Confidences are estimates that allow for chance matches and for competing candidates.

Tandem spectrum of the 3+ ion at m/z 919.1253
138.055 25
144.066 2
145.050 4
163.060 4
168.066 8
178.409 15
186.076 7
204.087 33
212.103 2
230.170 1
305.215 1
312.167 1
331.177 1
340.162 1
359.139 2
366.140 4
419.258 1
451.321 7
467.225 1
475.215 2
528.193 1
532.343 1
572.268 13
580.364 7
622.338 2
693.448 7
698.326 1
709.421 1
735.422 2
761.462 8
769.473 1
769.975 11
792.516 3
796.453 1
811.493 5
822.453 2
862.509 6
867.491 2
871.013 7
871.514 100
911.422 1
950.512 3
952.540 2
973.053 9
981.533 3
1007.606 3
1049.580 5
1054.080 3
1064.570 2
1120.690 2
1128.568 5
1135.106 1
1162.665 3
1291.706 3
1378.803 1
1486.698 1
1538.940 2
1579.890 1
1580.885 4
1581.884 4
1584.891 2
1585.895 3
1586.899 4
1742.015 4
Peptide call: [TMTpro]-N[Glycan:HexNAc2Hex5]ISQVLEK[TMTpro] - highly likely, 90%
PTMs: a TMTpro tag on the N-terminus, an N-glycan of composition HexNAc2Hex5 on N1 and a TMTpro tag on K8
Chemical formula: C102[13C]14H197N15[15N]4O55
Theoretical neutral mass: 2754.3554 Da
Precursor mass error: -0.5 ppm
Matched intensity: 65%
Backbone bonds with an ion: 6 of 7
Protein: Disintegrin and metalloproteinase domain-containing protein 10 (ADAM10, O14672)
Location: 439-446
Precursor neutral mass: 2754.354 Da
Fragment ions:
138.055 25 HexNAc fragment
144.066 2 HexNAc fragment
145.050 4 unassigned
163.060 4 unassigned
168.066 8 HexNAc-2H2O
178.409 15 unassigned
186.076 7 HexNAc-H2O
204.087 33 HexNAc
212.103 2 unassigned
230.170 1 unassigned
305.215 1 cleaved tag
312.167 1 unassigned
331.177 1 unassigned
340.162 1 unassigned
359.139 2 unassigned
366.140 4 HexHexNAc
419.258 1 b1
451.321 7 y1
467.225 1 unassigned
475.215 2 unassigned
528.193 1 Hex2HexNAc
532.343 1 b2
572.268 13 unassigned
580.364 7 y2
622.338 2 unassigned
693.448 7 y3
698.326 1 unassigned
709.421 1 unassigned
735.422 2 unassigned
761.462 8 unassigned
769.473 1 unassigned
769.975 11 Y0²⁺
792.516 3 y4
796.453 1 unassigned
811.493 5 unassigned
822.453 2 unassigned
862.509 6 unassigned
867.491 2 unassigned
871.013 7 unassigned
871.514 100 Y1²⁺
911.422 1 unassigned
950.512 3 unassigned
952.540 2 unassigned
973.053 9 Y2²⁺
981.533 3 unassigned
1007.606 3 y6
1049.580 5 unassigned
1054.080 3 Y3²⁺
1064.570 2 unassigned
1120.690 2 y7
1128.568 5 unassigned
1135.106 1 Y4²⁺
1162.665 3 unassigned
1291.706 3 unassigned
1378.803 1 unassigned
1486.698 1 unassigned
1538.940 2 Y0
1579.890 1 unassigned
1580.885 4 unassigned
1581.884 4 unassigned
1584.891 2 unassigned
1585.895 3 unassigned
1586.899 4 unassigned
1742.015 4 Y1

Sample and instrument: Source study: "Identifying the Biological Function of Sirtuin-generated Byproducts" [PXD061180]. Source species: Homo sapiens. Experimental condition: strain: HCT116; material: cell lysate; extract: soluble fraction after 48-58 °C heat gradient; multiplexed treatments: water control, O-acetyl-ADP-ribose, ADP-ribose, nicotinamide, NAD, AMP (1 mM each). Proteins were subjected to digestion with trypsin. The mass spectrometer used was Orbitrap Fusion Lumos, with HCD as the fragmentation method.